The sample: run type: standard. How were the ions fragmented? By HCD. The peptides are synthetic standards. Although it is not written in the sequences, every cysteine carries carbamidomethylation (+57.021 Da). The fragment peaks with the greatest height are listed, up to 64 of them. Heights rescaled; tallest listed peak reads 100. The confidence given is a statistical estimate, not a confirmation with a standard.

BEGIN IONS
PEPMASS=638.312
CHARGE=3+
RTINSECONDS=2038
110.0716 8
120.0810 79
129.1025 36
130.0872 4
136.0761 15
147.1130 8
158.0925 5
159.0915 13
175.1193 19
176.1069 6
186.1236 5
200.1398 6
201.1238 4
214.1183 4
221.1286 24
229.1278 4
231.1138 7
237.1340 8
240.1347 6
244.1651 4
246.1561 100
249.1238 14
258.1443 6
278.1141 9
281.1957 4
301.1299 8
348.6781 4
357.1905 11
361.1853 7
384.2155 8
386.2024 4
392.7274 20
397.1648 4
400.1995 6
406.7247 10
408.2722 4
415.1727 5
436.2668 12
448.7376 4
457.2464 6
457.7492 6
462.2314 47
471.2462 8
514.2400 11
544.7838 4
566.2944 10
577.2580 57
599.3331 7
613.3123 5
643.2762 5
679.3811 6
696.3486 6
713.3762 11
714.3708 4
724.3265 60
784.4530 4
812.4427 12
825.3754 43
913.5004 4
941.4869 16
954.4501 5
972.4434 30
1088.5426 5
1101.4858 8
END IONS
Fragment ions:
175.1193: y1
246.1561: y2
361.1853: y3
462.2314: y4
577.2580: y5
724.3265: y6
825.3754: y7
972.4434: y8
1101.4858: y9
200.1398: b2
436.2668: b4
599.3331: b5
713.3762: b6
357.1905: b6++
812.4427: b7
406.7247: b7++
941.4869: b8
471.2462: b8++
544.7838: b9++
158.0925: y1-NH3
229.1278: y2-NH3
281.1957: b3-H2O
696.3486: b6-NH3
348.6781: b6-NH3++
408.2722: a4
784.4530: a7
186.1236: int(NV-CO)
214.1183: int(NV)
221.1286: int(FT-CO)
231.1138: int(FT-H2O)
237.1340: int(VH)
249.1238: int(FT)
278.1141: int(YN)
301.1299: int(HY)
400.1995: int(VHY)
415.1727: int(HYN)
514.2400: int(VHYN)
110.0716: Imm-H
120.0810: Imm-F
136.0761: Imm-Y
First choice: AKVHYNVEFTFDTDAR
Probability correct: 98%
Modifications: none
Elemental formula: C86H125N23O27
Intensity explained: 79%
Bonds covered: 13 of 15
Observed mass: 1911.914 Da